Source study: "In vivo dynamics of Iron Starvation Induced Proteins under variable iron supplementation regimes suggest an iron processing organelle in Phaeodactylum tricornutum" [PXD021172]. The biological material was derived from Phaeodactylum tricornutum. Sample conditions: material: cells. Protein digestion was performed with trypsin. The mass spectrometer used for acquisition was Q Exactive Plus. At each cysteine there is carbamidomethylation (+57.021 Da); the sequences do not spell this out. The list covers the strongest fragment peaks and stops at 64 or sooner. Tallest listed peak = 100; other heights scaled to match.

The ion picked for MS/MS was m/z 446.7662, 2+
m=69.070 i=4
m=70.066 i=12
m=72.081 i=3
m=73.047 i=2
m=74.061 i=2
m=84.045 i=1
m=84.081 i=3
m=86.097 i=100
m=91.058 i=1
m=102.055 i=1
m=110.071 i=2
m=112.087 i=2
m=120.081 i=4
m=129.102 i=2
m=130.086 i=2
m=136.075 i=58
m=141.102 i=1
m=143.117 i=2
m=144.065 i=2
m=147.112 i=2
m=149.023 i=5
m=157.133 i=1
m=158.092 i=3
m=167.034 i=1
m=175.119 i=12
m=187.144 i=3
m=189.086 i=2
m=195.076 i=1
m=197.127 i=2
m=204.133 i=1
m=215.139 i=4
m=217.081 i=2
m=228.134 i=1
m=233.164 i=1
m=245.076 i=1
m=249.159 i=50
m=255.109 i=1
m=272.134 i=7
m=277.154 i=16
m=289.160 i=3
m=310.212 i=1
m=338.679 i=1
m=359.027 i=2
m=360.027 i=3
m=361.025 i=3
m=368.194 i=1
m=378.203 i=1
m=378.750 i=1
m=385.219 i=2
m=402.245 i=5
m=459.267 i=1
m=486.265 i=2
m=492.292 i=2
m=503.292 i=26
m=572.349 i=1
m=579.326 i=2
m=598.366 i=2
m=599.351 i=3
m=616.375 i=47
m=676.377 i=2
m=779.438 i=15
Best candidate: IYITLNR, 99%
Calculated mass: 891.5178 Da
Precursor error: +0.1 ppm
Protein: Clathrin heavy chain (CHC, B7G4Y3)
Residues: 869-875
Taxon: Phaeodactylum tricornutum
Order not shown by the fragments: none
Annotation: 86.10 -> immonium L/I, 136.08 -> immonium Y, 249.16 -> a2, 616.38 -> y5, 503.29 -> y4, 277.15 -> b2, 779.44 -> y6, 175.12 -> y1, 272.13 -> y2-NH3, 402.25 -> y3, 215.14 -> int. IT, 599.35 -> y5-NH3, 187.14 -> int. IT-CO, 289.16 -> y2, 158.09 -> y1-NH3, 385.22 -> y3-NH3, 74.06 -> immonium T, 486.27 -> y4-NH3, 598.37 -> y5-H2O, 112.09 -> immonium R-NH3, 197.13 -> int. IT-H2O, 378.20 -> int. YIT, 228.13 -> int. LN